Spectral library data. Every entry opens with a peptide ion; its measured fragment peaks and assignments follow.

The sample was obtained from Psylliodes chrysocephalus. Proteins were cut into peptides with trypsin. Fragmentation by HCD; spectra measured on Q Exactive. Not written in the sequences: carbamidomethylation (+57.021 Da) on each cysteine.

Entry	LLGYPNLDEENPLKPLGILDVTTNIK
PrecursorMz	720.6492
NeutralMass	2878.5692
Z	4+
# | m/z (Th) | Abundance | label
--- | --- | --- | ---
1 | 199.181 | 0.44 | a2
2 | 201.124 | 0.12 | internal-VT
3 | 211.143 | 0.10 | internal-PL
4 | 212.103 | 0.15 | internal-PN
5 | 213.160 | 0.48 | 
6 | 227.176 | 0.35 | b2
7 | 229.118 | 0.20 | internal-LD
8 | 234.145 | 0.28 | 
9 | 245.077 | 0.11 | internal-DE
10 | 260.196 | 0.11 | y2
11 | 268.166 | 0.14 | internal-PLG
12 | 284.197 | 0.39 | b3
13 | 316.150 | 0.08 | internal-DVT
14 | 317.146 | 0.10 | internal-TTN
15 | 325.188 | 0.13 | internal-PNL
16 | 339.241 | 0.10 | internal-PLK
17 | 344.145 | 0.09 | 
18 | 353.256 | 0.11 | 
19 | 374.237 | 0.09 | y3
20 | 381.250 | 0.18 | internal-PLGI
21 | 396.265 | 0.10 | 
22 | 418.265 | 0.12 | 
23 | 419.266 | 0.37 | a4
24 | 440.215 | 0.20 | internal-PNLD
25 | 447.261 | 0.13 | b4
26 | 475.288 | 0.23 | y4
27 | 509.345 | 0.22 | 
28 | 525.828 | 0.09 | 
29 | 560.218 | 0.13 | 
30 | 576.336 | 0.89 | y5
31 | 606.401 | 0.15 | internal-PLKPLG
32 | 609.360 | 0.09 | internal-PLGILD
33 | 644.328 | 0.13 | 
34 | 658.354 | 0.09 | b6
35 | 659.280 | 0.15 | 
36 | 675.406 | 0.47 | y6
37 | 771.435 | 0.09 | b7
38 | 772.389 | 0.10 | 
39 | 790.432 | 1.00 | y7
40 | 811.508 | 0.16 | y15^2+
41 | 811.776 | 0.09 | y22^3+
42 | 812.341 | 0.15 | 
43 | 815.905 | 0.21 | 
44 | 851.467 | 0.15 | 
45 | 872.448 | 0.15 | 
46 | 886.467 | 0.09 | b8
47 | 903.518 | 0.32 | y8
48 | 912.475 | 0.12 | 
49 | 922.441 | 0.09 | 
50 | 929.965 | 0.10 | 
51 | 930.457 | 0.21 | 
52 | 932.491 | 0.09 | b17^2+
53 | 947.584 | 0.10 | 
54 | 973.476 | 0.95 | 
55 | 1023.006 | 0.12 | 
56 | 1023.504 | 0.17 | 
57 | 1027.506 | 0.13 | 
58 | 1174.578 | 0.30 | 
59 | 1258.594 | 0.13 | b11
60 | 1283.756 | 0.29 | y12
61 | 1284.778 | 0.13 | 
62 | 1287.658 | 0.22 | 
63 | 1468.726 | 0.09 | b13
64 | 1530.776 | 0.09 | 
Confidence: high, 99%

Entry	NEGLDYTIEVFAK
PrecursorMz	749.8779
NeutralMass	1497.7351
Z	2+
# | m/z (Th) | Abundance | label
--- | --- | --- | ---
1 | 110.072 | 0.11 | 
2 | 120.081 | 0.50 | imm(F)
3 | 129.102 | 0.44 | y1-18
4 | 130.087 | 0.12 | y1-17
5 | 136.076 | 0.23 | imm(Y)
6 | 143.118 | 0.16 | internal-GL-28
7 | 147.113 | 0.30 | y1
8 | 159.091 | 0.13 | 
9 | 165.103 | 0.09 | 
10 | 169.134 | 0.13 | 
11 | 171.113 | 0.14 | internal-GL
12 | 173.092 | 0.08 | 
13 | 183.113 | 0.12 | 
14 | 185.055 | 0.08 | 
15 | 197.130 | 0.11 | internal-TI-18
16 | 198.123 | 0.08 | 
17 | 199.071 | 0.18 | 
18 | 199.181 | 0.15 | 
19 | 201.124 | 0.63 | y2-17
20 | 211.108 | 0.14 | 
21 | 215.139 | 0.09 | internal-TI
22 | 216.098 | 0.52 | a2
23 | 218.150 | 0.25 | y2
24 | 226.082 | 0.28 | b2-18
25 | 226.118 | 0.41 | 
26 | 227.176 | 0.09 | 
27 | 228.135 | 0.10 | 
28 | 229.118 | 0.92 | internal-LD
29 | 232.140 | 0.13 | 
30 | 243.133 | 0.09 | internal-IE
31 | 244.093 | 1.00 | b2
32 | 244.165 | 0.27 | 
33 | 301.114 | 0.55 | b3
34 | 316.114 | 0.09 | 
35 | 339.205 | 0.09 | 
36 | 358.174 | 0.09 | 
37 | 365.219 | 0.28 | y3
38 | 418.230 | 0.09 | 
39 | 444.282 | 0.11 | 
40 | 453.244 | 0.09 | 
41 | 464.286 | 0.17 | y4
42 | 528.285 | 0.10 | 
43 | 577.308 | 0.18 | 
44 | 585.320 | 0.27 | 
45 | 585.821 | 0.87 | 
46 | 593.328 | 0.16 | y5
47 | 604.311 | 0.11 | 
48 | 605.325 | 0.09 | 
49 | 635.360 | 0.10 | 
50 | 706.415 | 0.15 | y6
51 | 778.398 | 0.08 | 
52 | 807.459 | 0.27 | y7
53 | 811.407 | 0.09 | 
54 | 824.440 | 0.10 | 
55 | 832.434 | 0.12 | 
56 | 842.914 | 0.10 | 
57 | 944.523 | 0.12 | 
58 | 945.525 | 0.23 | 
59 | 970.528 | 0.22 | y8
60 | 1085.552 | 0.42 | y9
61 | 1142.621 | 0.11 | 
62 | 1169.637 | 0.15 | 
63 | 1170.634 | 0.66 | 
64 | 1255.653 | 0.37 | y11
Confidence: high, 99%

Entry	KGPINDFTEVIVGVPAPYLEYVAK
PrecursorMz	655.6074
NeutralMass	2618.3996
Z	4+
# | m/z (Th) | Abundance | label
--- | --- | --- | ---
1 | 185.165 | 0.16 | internal-VI-28
2 | 201.124 | 0.04 | y2-17
3 | 213.160 | 0.17 | internal-VI
4 | 218.150 | 0.10 | y2
5 | 231.097 | 0.04 | internal-TE
6 | 233.128 | 0.19 | internal-PY-28
7 | 233.165 | 0.05 | 
8 | 243.134 | 0.05 | internal-LE
9 | 254.149 | 0.05 | internal-GVP
10 | 256.166 | 0.07 | internal-VGV
11 | 261.123 | 0.14 | internal-PY
12 | 270.181 | 0.28 | internal-IVG
13 | 317.219 | 0.05 | y3
14 | 325.187 | 0.06 | internal-PIN
15 | 330.167 | 0.04 | internal-TEV
16 | 341.254 | 0.15 | 
17 | 369.249 | 0.11 | internal-VIVG
18 | 374.209 | 0.06 | internal-PYL
19 | 396.262 | 0.07 | b4
20 | 406.198 | 0.07 | internal-YLE
21 | 428.221 | 0.10 | b8-18^2+
22 | 429.216 | 0.06 | internal-PAPY
23 | 437.227 | 0.04 | b8^2+
24 | 468.317 | 0.04 | 
25 | 480.280 | 0.15 | y4
26 | 491.766 | 1.00 | y8^2+
27 | 492.748 | 0.19 | b9-18^2+
28 | 498.294 | 0.04 | 
29 | 501.749 | 0.09 | b9^2+
30 | 503.248 | 0.08 | internal-PYLE
31 | 527.285 | 0.07 | y9^2+
32 | 537.282 | 0.04 | 
33 | 542.288 | 0.06 | 
34 | 551.283 | 0.20 | b10^2+
35 | 575.811 | 0.38 | y10^2+
36 | 577.275 | 0.05 | 
37 | 607.827 | 0.12 | b11^2+
38 | 609.325 | 0.20 | y5
39 | 625.333 | 0.23 | b6
40 | 666.310 | 0.09 | internal-PYLEY
41 | 671.339 | 0.05 | internal-PAPYLE
42 | 685.867 | 0.10 | b13^2+
43 | 722.409 | 0.34 | y6
44 | 744.393 | 0.06 | 
45 | 765.380 | 0.09 | internal-PYLEYV
46 | 772.398 | 0.15 | b7
47 | 834.404 | 0.05 | 
48 | 836.413 | 0.05 | 
49 | 855.437 | 0.16 | b8-18
50 | 873.446 | 0.15 | b8
51 | 885.471 | 0.25 | y7
52 | 933.465 | 0.07 | 
53 | 982.525 | 0.81 | y8
54 | 984.517 | 0.10 | 
55 | 985.487 | 0.04 | 
56 | 1002.490 | 0.81 | b9
57 | 1053.568 | 0.10 | y9
58 | 1073.559 | 0.04 | a10
59 | 1083.547 | 0.06 | b10-18
60 | 1101.558 | 0.67 | b10
61 | 1150.615 | 0.62 | y10
62 | 1214.641 | 0.20 | b11
63 | 1306.696 | 0.06 | y12
64 | 1370.723 | 0.07 | b13
Confidence: high, 99%